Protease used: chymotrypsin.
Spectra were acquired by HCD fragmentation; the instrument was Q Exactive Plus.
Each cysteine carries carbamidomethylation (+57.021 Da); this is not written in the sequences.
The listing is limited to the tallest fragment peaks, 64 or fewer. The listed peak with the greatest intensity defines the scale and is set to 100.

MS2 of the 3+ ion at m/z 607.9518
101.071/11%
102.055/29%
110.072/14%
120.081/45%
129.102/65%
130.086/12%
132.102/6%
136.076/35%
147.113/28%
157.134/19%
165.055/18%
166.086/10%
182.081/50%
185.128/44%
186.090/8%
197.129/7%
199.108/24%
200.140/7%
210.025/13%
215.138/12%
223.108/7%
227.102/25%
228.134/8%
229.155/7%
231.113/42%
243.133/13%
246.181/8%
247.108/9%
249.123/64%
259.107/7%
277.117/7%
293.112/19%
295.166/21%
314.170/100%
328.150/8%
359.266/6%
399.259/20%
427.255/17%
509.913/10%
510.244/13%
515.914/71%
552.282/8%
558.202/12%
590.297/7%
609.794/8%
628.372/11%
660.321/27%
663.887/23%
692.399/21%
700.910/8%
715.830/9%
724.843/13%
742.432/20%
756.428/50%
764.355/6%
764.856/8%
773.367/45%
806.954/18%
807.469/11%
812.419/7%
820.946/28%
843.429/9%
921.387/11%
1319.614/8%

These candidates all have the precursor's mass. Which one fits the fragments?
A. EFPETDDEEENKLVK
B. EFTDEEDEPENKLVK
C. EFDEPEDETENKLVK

A (EFPETDDEEENKLVK).

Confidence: almost certain, 99%
Peak identities:
147.113 → y1 +K
246.181 → y2 +V
359.266 → y3 +L
552.282 → y9²⁺
609.794 → y10²⁺ +D
1319.614 → y11 +T
660.321 → y11²⁺
724.843 → y12²⁺ +E
773.367 → y13²⁺ +P
515.914 → y13³⁺
277.117 → b2 +EF
129.102 → y1-H2O
130.086 → y1-NH3
229.155 → y2-NH3
715.830 → y12-H2O²⁺
764.355 → y13-H2O²⁺
764.856 → y13-NH3²⁺
259.107 → b2-H2O
102.055 → a1
249.123 → a2
328.150 → internal-PET
558.202 → internal-PETDD
120.081 → Imm-F